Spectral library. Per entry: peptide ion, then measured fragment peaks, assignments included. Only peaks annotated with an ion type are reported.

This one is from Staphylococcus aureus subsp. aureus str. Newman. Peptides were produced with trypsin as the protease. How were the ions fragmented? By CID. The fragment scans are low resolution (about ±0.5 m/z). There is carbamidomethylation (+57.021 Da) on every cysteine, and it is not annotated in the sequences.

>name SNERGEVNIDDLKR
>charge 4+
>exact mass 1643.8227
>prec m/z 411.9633
m/z (Th) | Abundance | ion
202.11 | 36 | b2
208.73 | 185 | y3++
380.41 | 116 | y6++
437.42 | 476 | y7++
439.14 | 117 | y11+++
482.14 | 999 | y12+++
486.99 | 270 | y8++
520.15 | 340 | y13+++
646.50 | 39 | y5
END
How sure: high, 99%

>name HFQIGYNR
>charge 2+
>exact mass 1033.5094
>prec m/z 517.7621
m/z (Th) | Abundance | ion
257.14 | 179 | a2
272.22 | 62 | y2-NH3
285.13 | 418 | b2
395.26 | 193 | b3-H2O
413.27 | 65 | b3
452.38 | 37 | y3
508.66 | 693 | p-H2O++
509.34 | 383 | y4
510.23 | 25 | y4 isotope
526.36 | 33 | b4
622.43 | 376 | y5
623.44 | 37 | y5 isotope
732.51 | 52 | y6-H2O
733.46 | 100 | y6-NH3
746.38 | 25 | b6
750.51 | 999 | y6
751.47 | 95 | y6 isotope
860.46 | 33 | b7
897.59 | 465 | y7
898.59 | 58 | y7 isotope
END
How sure: high, 99%